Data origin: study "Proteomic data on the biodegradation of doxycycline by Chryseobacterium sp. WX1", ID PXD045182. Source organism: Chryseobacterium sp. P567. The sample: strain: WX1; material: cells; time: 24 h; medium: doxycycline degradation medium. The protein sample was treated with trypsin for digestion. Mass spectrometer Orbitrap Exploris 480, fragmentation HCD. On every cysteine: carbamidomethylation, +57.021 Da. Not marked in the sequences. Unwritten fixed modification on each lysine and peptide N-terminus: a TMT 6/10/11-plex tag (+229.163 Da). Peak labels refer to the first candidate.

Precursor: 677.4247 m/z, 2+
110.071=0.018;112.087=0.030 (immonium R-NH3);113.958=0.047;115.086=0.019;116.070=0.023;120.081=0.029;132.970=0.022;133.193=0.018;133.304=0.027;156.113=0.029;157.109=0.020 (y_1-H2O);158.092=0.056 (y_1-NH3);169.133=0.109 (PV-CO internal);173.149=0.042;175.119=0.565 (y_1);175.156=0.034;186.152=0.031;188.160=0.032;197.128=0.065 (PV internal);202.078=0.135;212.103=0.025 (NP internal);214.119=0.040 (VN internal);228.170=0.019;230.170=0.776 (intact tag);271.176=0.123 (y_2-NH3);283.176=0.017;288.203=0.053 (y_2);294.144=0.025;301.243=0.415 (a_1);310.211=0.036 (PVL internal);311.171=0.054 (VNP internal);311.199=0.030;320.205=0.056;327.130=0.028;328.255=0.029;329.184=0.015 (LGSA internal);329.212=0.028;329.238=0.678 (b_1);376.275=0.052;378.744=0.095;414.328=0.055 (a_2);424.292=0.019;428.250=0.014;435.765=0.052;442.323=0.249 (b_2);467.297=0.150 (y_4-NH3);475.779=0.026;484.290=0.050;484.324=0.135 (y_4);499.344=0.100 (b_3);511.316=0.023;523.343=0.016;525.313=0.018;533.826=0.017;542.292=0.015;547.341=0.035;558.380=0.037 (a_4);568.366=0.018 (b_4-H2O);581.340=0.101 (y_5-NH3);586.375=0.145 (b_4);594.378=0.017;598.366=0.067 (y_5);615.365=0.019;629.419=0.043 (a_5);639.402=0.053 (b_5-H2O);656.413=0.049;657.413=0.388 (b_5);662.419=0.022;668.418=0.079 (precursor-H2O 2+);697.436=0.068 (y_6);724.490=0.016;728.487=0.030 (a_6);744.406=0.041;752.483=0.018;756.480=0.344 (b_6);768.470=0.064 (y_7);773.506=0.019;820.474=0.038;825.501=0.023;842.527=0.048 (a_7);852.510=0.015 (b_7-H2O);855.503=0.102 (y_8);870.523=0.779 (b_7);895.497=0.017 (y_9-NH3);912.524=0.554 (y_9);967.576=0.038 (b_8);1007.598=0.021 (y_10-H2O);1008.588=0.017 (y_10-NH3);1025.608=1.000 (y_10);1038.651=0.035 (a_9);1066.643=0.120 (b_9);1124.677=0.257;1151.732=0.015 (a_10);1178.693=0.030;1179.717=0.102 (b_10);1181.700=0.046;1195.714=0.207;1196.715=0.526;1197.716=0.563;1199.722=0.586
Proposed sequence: VLGSAVNPVLR (99%)
PTMs: only the fixed ones | Elemental formula: C58[13C]4H109N16[15N]O16 | Theoretical neutral mass: 1352.8343 Da | Backbone bonds with an ion: 10 of 10 | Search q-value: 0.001 | Order not fixed by the main ion series: none